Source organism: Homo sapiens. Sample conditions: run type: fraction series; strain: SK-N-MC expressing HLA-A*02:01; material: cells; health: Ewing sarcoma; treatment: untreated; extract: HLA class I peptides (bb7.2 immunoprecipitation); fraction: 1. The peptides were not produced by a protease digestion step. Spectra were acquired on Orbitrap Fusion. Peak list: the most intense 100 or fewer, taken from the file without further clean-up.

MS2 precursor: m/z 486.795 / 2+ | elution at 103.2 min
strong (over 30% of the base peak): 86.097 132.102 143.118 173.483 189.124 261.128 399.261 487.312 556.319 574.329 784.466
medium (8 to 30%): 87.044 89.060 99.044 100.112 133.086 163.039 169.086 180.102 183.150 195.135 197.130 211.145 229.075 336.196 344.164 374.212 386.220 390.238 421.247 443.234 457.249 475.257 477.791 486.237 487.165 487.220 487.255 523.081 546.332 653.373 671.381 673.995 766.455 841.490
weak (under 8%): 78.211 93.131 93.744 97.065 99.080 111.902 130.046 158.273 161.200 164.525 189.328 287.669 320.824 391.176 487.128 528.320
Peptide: LM(ox)ITVPIGL
P(correct): 0.99
Formula: C45H81N9O12S | Share of listed intensity explained: 55% | Observed mass: 971.575 Da
Matched peaks: y1 +L (132.10); y2 +G (189.12); y4 +PI (399.26); b2 +LM(ox) (261.13); b3 +I (374.21); b4 +T (475.26); b5 +V (574.33); b6 +P (671.38); b7 +I (784.47); b8 +G (841.49); b2-CH4SO (197.13); b4-H2O (457.25); b5-H2O (556.32); b6-H2O (653.37); b7-H2O (766.46); a5 (546.33); p-H2O^2 (477.79); internal-PI-CO (183.15); internal-PI (211.15); imm. L/I (86.10)